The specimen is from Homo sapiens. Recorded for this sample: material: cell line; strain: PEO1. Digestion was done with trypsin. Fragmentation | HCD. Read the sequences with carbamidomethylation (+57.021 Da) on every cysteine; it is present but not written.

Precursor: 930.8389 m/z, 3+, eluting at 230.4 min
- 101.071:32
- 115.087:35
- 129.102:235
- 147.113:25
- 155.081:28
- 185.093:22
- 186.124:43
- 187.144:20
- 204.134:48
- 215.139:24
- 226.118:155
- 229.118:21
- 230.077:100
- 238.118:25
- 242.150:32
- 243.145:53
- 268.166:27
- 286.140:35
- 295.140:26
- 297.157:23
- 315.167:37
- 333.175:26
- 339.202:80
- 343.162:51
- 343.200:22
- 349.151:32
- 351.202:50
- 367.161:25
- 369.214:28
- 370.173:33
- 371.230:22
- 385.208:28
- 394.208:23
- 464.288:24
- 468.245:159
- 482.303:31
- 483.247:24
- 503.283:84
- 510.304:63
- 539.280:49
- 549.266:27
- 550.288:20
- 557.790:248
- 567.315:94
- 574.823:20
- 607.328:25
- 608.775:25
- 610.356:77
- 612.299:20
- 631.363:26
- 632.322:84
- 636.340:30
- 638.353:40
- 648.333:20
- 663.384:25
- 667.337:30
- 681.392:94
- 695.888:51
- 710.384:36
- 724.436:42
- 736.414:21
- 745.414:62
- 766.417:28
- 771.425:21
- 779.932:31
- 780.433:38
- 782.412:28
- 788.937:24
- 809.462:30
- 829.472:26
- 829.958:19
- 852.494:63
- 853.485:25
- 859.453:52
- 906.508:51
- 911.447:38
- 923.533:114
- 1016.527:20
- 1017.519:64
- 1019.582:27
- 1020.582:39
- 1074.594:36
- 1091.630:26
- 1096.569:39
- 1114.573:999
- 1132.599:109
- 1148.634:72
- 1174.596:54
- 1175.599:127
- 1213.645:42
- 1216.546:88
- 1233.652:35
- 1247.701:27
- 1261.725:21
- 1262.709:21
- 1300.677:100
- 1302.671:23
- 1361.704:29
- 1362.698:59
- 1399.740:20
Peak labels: 147.113: y1 +K; 204.134: y2 +G; 333.175: y3 +E; 503.283: y5 +GL; 632.322: y6 +E; 745.414: y7 +I; 859.453: y8 +N; 1017.519: y10 +SA; 1114.573: y11 +P; 557.790: y11++; 1213.645: y12 +V; 607.328: y12++; 1300.677: y13 +S; 1399.740: y14 +V; 243.145: b3 +GGK; 510.304: b6 +PGL; 724.436: b8 +TI; 852.494: b9 +Q; 923.533: b10 +A; 1020.582: b11 +P; 1148.634: b12 +Q; 574.823: b12++; 1261.725: b13 +L; 631.363: b13++; 695.888: b14++ +E; 788.937: b16++ +VS; 129.102: y1-H2O; 186.124: y2-H2O; 315.167: y3-H2O; 1096.569: y11-H2O; 226.118: b3-NH3; 906.508: b10-NH3; 736.414: b15-H2O++; 779.932: b16-H2O++; 780.433: b16-NH3++; 829.472: b17-H2O++; 829.958: b17-NH3++; 155.081: internal PG; 185.093: internal PS; 187.144: internal LT-CO; 215.139: internal LT; 229.118: internal EV; 242.150: internal IQ; 268.166: internal PGL; 297.157: internal QAP; 339.202: internal PQL; 343.200: internal TIQ; 369.214: internal PGLT; 370.173: internal PSAN; 468.245: internal PQLE; 567.315: internal PQLEV; 610.356: internal PGLTIQ; 612.299: internal PSANIE; 101.071: Imm-Q
Top candidate: GGKPGLTIQAPQLEVSVPSANIEGLEGK isolated at M+1 [90%]
Calculated mass: 2788.4971 Da
Share of listed intensity explained: 69%
Bonds covered: 20 of 27
Source protein: Neuroblast differentiation-associated protein AHNAK (AHNAK, Q09666)
Order not fixed by the main ion series: G1-K3, P4-L6, T7-I8, S19-A20, G24-L25